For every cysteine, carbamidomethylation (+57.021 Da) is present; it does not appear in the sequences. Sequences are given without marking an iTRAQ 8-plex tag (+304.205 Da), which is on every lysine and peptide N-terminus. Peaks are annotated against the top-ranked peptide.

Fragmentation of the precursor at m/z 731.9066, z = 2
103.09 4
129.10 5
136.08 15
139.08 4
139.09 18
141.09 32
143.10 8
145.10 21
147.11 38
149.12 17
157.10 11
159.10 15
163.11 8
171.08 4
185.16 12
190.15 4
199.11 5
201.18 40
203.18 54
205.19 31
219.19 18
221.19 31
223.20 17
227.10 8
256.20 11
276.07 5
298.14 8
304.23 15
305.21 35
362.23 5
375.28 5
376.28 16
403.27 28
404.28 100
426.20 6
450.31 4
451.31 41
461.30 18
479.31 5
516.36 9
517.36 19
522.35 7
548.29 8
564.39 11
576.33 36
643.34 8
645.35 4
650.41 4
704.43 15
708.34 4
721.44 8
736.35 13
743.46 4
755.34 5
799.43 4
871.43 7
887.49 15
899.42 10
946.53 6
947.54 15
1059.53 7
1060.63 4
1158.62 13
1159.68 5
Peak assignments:
- y1 +K, 451.31
- y2 +L, 564.39
- y4 +CY, 887.49
- y6 +GN(+0.98), 1059.53
- b1 +V, 404.28
- b2 +G, 461.30
- b3 +N(+0.98), 576.33
- b4 +C, 736.35
- b5 +Y, 899.42
- a1, 376.28
- Imm-Y, 136.08
- whole tag, 305.21
First choice: VGN(+0.98)CYLK
Match confidence: 99%
Modified residues: deamidation on N3
Chemical formula: C51[13C]14H107N15[15N]2O18S
Monoisotopic mass: 1461.8111 Da
Share of listed intensity explained: 33%
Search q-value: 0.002
Neutral mass: 1461.799 Da
Order not fixed by the main ion series: none

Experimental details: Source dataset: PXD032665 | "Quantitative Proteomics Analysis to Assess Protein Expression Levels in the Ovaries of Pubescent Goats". Organism(s): Capra hircus. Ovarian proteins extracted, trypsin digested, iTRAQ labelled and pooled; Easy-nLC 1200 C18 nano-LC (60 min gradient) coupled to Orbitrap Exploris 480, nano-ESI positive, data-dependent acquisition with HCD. Protease for the digest: trypsin.